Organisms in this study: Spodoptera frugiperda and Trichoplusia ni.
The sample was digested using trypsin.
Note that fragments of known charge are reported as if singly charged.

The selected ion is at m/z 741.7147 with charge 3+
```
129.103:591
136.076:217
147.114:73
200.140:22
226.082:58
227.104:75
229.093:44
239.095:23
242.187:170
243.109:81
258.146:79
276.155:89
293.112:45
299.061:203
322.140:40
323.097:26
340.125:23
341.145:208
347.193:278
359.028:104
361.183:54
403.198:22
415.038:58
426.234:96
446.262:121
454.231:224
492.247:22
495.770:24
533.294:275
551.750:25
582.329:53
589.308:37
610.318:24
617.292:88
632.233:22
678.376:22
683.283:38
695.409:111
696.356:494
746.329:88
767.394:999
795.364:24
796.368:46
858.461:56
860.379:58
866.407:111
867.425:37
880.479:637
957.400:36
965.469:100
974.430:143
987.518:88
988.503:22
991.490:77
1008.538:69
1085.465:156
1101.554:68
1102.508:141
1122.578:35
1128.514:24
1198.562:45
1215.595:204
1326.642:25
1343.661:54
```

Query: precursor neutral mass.
A neutral mass of 2222.122 Da follows from (m/z − 1.00728) × 3.

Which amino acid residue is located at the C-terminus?
K, that is, lysine.

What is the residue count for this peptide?
19 residues long.

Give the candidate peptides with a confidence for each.
#1 LKPENIYENNQLAYSVAEK (prob. 0.99)

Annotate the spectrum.
129.103 y1-H2O; 136.076 Y immonium; 147.114 y1; 227.104 int PE; 229.093 int NN; 242.187 b2; 243.109 int NQ; 258.146 y2-H2O; 276.155 y2; 293.112 int YE; 322.140 int AYS; 341.145 int PEN; 347.193 y3; 446.262 y4; 454.231 int PENI; 495.770 y9-H2O^2; 533.294 y5; 582.329 b5; 617.292 int PENIY; 678.376 b6-NH3; 695.409 b6; 696.356 y6; 767.394 y7; 880.479 y8; 987.518 b8; 991.490 y17^2; 1008.538 y9; 1101.554 b9; 1122.578 y10; 1215.595 b10; 1326.642 b11-NH3; 1343.661 b11

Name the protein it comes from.
MICAL-like protein 1 isoform X1 (LOC113506105, A0A7E5WV98, Trichoplusia ni), residues 56 to 74.

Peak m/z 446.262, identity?
At m/z 446.262: y4, corresponding to the last 4 residues (VAEK), charge 1+.

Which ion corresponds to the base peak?
Ion: y7. m/z: 767.394. Corresponds to the last 7 residues (AYSVAEK), charge 1+.